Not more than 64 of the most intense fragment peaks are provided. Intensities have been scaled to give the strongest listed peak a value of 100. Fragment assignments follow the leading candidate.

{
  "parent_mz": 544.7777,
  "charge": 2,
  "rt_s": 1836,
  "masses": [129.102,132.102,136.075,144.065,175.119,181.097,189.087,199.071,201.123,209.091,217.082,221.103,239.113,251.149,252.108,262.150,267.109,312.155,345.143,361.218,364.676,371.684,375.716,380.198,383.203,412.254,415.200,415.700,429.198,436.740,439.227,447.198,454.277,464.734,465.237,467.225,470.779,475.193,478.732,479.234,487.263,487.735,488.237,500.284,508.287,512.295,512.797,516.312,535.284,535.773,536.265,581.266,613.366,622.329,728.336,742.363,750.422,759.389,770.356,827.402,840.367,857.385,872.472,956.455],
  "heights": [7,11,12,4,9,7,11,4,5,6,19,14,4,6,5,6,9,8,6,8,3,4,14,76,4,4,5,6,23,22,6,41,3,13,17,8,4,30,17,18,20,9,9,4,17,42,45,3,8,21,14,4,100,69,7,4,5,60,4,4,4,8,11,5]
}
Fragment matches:
y1: 175.119
y2: 262.150
y3: 361.218
y4: 508.287
y5: 622.329
y6: 759.389
y6++: 380.198
y7: 872.472
y7++: 436.740
y8++: 487.263
b2: 217.082
b4: 467.225
b5: 581.266
b6: 728.336
b7: 827.402
y6-NH3: 742.363
y6-NH3++: 371.684
b2-H2O: 199.071
b3-H2O: 312.155
a2: 189.087
a4: 439.227
parent-H2O++: 535.773
parent-NH3++: 536.265
internal LH: 251.149
internal HN: 252.108
Potential peptides:
1. DTLHNFVSR (prob. 99%)
Chemical formula: C47H73N15O15 | Theoretical neutral mass: 1087.5411 Da | Error: -0.2 ppm | Matched intensity: 44% | Bond coverage: 8 of 8 | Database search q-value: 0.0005 | From protein: Dystonin (DST, Q03001) | Protein's organism: Homo sapiens | Order not shown by the fragments: none

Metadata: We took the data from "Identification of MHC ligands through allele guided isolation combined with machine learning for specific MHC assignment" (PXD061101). The sample was obtained from Homo sapiens. Recorded for this sample: strain: LP-1; material: cell line MHC class I immunopeptides; extract: 35% acetonitrile C18 elution. Take into account that no protease digestion was applied to these peptides. Mass spectrometer: Q Exactive. Fragmentation method: HCD.